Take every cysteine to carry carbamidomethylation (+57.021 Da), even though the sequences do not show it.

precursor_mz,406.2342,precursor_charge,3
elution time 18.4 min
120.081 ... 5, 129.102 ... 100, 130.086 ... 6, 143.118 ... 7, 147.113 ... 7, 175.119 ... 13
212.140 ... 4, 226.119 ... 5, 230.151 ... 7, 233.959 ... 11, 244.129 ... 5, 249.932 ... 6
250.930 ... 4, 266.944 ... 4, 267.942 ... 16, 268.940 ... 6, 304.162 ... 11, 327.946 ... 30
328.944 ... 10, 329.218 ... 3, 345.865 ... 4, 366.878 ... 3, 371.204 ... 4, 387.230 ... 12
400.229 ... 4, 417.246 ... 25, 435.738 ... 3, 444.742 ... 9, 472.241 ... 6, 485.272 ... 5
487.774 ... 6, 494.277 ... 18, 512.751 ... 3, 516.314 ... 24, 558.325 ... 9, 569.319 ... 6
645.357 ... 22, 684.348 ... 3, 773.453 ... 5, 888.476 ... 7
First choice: TKVDKEVIER (near certain)
PTMs: none | Formula: C52H93N15O18 | Matched intensity: 44%
Annotated peaks:
ion	m/z
y1	175.119
b2-H2O	212.140
b2	230.151
DK internal	244.129
y2	304.162
b3	329.218
y6(2+)	387.230
p-H2O(3+)	400.229
y3	417.246
y7-H2O(2+)	435.738
y7(2+)	444.742
VDKE internal	472.241
y8-H2O(2+)	485.272
y8(2+)	494.277
y4	516.314
y9(2+)	558.325
y5	645.357
y6	773.453
y7	888.476

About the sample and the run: Experimental condition: organism: Metallosphaera javensis; material: whole cells; treatment: none (host monoculture). The digesting enzyme was trypsin. Data were collected with HCD fragmentation on Orbitrap Exploris 480.